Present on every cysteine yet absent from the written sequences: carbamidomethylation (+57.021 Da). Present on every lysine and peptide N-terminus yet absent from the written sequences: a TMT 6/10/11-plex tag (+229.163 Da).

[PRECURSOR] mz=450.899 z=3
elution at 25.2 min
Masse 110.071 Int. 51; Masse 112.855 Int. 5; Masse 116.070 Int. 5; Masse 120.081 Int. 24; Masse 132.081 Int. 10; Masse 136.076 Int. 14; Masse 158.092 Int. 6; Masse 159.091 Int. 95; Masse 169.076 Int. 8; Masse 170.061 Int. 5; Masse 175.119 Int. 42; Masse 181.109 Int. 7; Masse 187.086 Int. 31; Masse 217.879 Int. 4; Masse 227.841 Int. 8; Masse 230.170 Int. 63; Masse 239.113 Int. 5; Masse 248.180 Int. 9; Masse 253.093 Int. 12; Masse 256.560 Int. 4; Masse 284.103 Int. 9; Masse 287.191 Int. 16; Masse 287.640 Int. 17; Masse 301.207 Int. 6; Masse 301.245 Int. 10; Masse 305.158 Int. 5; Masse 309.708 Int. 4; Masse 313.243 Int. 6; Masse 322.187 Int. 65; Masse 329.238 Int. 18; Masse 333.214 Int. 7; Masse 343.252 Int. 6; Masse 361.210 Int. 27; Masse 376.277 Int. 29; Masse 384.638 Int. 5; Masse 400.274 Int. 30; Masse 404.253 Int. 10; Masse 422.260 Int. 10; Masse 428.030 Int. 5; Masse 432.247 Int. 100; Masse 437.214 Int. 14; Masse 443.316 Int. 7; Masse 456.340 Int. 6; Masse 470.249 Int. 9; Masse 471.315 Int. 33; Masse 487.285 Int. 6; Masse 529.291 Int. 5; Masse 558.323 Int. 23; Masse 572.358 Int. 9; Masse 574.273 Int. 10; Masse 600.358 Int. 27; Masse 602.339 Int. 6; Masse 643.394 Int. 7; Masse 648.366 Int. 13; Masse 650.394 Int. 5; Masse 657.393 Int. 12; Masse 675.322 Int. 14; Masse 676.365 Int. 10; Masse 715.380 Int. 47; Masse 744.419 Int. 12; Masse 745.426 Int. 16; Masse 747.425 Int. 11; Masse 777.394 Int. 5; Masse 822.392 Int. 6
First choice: MAPFTHDFR (very high)
Molecular formula: C59[13C]4H92N15[15N]O15S | Matched intensity: 43% | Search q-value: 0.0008 | Protein: Wnt inhibitory factor 1 (WIF1, Q9Y5W5) | Residues: 63-71 | Organism: Homo sapiens | Observed mass: 1349.675 Da
Assigned peaks: immonium H at 110.071, immonium F at 120.081, y1-17 at 158.092, y1 at 175.119, tag ion at 230.170, y4(2+) at 287.640, y2-17 at 305.158, y2 at 322.187, a1 at 333.214, b1 at 361.210, a2 at 404.253, b2 at 432.247, y3 at 437.214, y4 at 574.273, y5 at 675.322, b4 at 676.365, y6 at 822.392

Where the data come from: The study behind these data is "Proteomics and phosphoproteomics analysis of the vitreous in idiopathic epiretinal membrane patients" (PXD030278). Organism of origin: Homo sapiens. Recorded for this sample: material: vitreous humor. Protease used: trypsin. Note that the data were acquired on Orbitrap Exploris 480 with HCD fragmentation.